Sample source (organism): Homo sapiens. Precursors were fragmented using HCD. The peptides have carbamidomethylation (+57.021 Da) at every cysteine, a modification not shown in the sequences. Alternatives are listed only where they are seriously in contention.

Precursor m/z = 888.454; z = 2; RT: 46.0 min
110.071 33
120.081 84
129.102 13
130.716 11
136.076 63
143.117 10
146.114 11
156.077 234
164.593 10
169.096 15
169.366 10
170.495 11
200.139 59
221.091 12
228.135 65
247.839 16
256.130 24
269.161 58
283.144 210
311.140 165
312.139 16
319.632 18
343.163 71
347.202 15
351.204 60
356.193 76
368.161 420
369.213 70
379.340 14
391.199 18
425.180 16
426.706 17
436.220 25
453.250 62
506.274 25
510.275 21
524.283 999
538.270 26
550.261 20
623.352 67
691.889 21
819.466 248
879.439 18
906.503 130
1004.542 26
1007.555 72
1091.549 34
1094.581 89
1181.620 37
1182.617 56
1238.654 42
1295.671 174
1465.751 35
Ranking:
- FYGLGGSSTSPVVPASLH (99%)
Modified residues: none; Formula: C81H122N20O25; Share of listed intensity explained: 85%; Bond coverage: 14 of 17; From protein: Interferon-related developmental regulator 2 (IFRD2, Q12894); Location: 215-232; Protein's organism: Homo sapiens
Assignments:
110.071 33 H immonium
120.081 84 F immonium
129.102 13 unknown
130.716 11 unknown
136.076 63 Y immonium
143.117 10 unknown
146.114 11 unknown
156.077 234 y1
164.593 10 unknown
169.096 15 int PA
169.366 10 unknown
170.495 11 unknown
200.139 59 unknown
221.091 12 int YG
228.135 65 int GLG
247.839 16 unknown
256.130 24 int PAS
269.161 58 y2
283.144 210 a2
311.140 165 b2
312.139 16 unknown
319.632 18 unknown
343.163 71 unknown
347.202 15 unknown
351.204 60 unknown
356.193 76 y3
368.161 420 b3
369.213 70 int PASL
379.340 14 unknown
391.199 18 int YGLG
425.180 16 unknown
426.706 17 unknown
436.220 25 unknown
453.250 62 unknown
506.274 25 y5-H2O
510.275 21 a5
524.283 999 y5
538.270 26 b5
550.261 20 unknown
623.352 67 y6
691.889 21 unknown
819.466 248 y8
879.439 18 precursor-H2O++
906.503 130 y9
1004.542 26 unknown
1007.555 72 y10
1091.549 34 unknown
1094.581 89 y11
1181.620 37 y12
1182.617 56 unknown
1238.654 42 y13
1295.671 174 y14
1465.751 35 y16